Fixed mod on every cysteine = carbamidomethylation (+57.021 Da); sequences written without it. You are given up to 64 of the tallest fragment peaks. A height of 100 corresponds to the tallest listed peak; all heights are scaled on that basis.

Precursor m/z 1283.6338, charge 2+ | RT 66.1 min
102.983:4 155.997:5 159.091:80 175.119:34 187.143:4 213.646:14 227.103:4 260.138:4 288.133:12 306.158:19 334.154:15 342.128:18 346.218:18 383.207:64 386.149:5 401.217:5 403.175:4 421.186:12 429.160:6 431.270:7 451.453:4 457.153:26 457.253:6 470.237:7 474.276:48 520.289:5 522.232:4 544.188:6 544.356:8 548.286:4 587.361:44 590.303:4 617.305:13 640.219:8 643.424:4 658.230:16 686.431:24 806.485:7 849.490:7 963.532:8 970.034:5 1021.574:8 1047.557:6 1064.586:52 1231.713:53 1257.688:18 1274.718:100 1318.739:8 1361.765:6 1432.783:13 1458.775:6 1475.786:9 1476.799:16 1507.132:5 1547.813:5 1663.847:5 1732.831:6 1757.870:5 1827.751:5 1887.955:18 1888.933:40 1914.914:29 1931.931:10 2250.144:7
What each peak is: 175.12 is y1; 346.22 is y2; 474.28 is y3; 587.36 is y4; 686.43 is y5; 849.49 is y6; 963.53 is y7; 1064.59 is y8; 1274.72 is y10; 1361.77 is y11; 1475.79 is y13; 1931.93 is y17; 401.22 is b3; 548.29 is b4; 457.25 is y3-NH3; 1047.56 is y8-NH3; 1257.69 is y10-NH3; 1458.78 is y13-NH3; 1914.91 is y17-NH3; 383.21 is b3-H2O; 617.31 is b5-H2O; 187.14 is a2; 520.29 is a4; 227.10 is internal PE; 260.14 is internal TW-CO; 288.13 is internal TW; 306.16 is internal WF-CO; 334.15 is internal WF; 342.13 is internal PED; 403.18 is internal WFS-H2O; 421.19 is internal WFS; 429.16 is internal SPED; 457.15 is internal PEDD; 522.23 is internal TWFS; 159.09 is imm(W); 1476.80 is y13 isotope
Peptide candidates:
1) LTWFSPEDDGGSPITNYVIQK[Carbamyl]R [fairly confident]
Modifications: carbamylation on K21; Formula: C115H172N30O37; Monoisotopic mass: 2565.2500 Da; Explained intensity: 73%; Bonds covered: 14 of 21; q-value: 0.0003; Source protein: Titin (Ttn, A2ASS6); Precursor neutral mass: 2565.253 Da; Order not fixed by the main ion series: L1-W3, P6-D9, P13-I14

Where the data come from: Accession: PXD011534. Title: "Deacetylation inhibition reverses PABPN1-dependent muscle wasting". Species of origin: Mus musculus. Conditions of this sample: genotype: PABPN1 knockdown (shRNA); extract: acetyl-lysine peptide enrichment. The digest was prepared with trypsin. The experiment used Q Exactive as its mass spectrometer.